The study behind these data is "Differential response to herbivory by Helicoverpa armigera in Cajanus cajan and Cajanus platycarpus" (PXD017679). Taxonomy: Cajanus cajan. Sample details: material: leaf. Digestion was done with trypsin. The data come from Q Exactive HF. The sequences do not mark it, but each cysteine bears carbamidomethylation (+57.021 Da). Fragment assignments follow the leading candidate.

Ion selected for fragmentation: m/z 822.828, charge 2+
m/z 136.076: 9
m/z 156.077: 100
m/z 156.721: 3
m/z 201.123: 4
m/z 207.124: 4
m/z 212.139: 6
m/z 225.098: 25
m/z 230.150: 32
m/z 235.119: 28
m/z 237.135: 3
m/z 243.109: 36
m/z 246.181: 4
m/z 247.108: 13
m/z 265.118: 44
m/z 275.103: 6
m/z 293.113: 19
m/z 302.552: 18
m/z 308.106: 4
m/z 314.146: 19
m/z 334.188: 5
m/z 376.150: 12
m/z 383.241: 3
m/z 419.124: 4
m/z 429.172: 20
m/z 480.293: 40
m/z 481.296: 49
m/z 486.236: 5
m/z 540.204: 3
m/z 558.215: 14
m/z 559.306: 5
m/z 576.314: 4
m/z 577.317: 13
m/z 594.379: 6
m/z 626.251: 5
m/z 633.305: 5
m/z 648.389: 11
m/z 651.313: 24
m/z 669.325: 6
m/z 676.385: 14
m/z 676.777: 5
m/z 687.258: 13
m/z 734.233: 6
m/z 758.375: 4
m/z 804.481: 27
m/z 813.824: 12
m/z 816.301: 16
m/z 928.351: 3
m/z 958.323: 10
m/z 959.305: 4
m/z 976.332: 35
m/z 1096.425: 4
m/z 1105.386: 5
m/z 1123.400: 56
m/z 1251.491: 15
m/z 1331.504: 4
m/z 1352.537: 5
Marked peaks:
  156.08 y1 +H
  243.11 y2 +S
  314.15 y3 +A
  429.17 y4 +D
  558.22 y5 +E
  687.26 y6 +E
  816.30 y7 +E
  976.33 y8 +C
  1123.40 y9 +F
  1251.49 y10 +K
  626.25 y10++
  1352.54 y11 +T
  676.78 y11++
  293.11 b2 +EY
  669.33 b5 +TKF
  1331.50 b10
  225.10 y2-H2O
  540.20 y5-H2O
  958.32 y8-H2O
  1105.39 y9-H2O
  275.10 b2-H2O
  376.15 b3-H2O
  651.31 b5-H2O
  265.12 a2
  813.82 parent-H2O++
  212.14 int TK-H2O
  230.15 int TK
  308.11 int FC
  419.12 int CEE
  136.08 Y immonium
Candidates, best first:
  EYTKFCEEEDASH	near certain, 99%
Modified residues: only the fixed ones
Elemental formula: C69H97N17O28S
Share of listed intensity explained: 67%
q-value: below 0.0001
Protein: Glycine cleavage system H protein (KK1_013369, A0A151TJ48)
Protein positions: 153-165
Precursor neutral mass: 1643.641 Da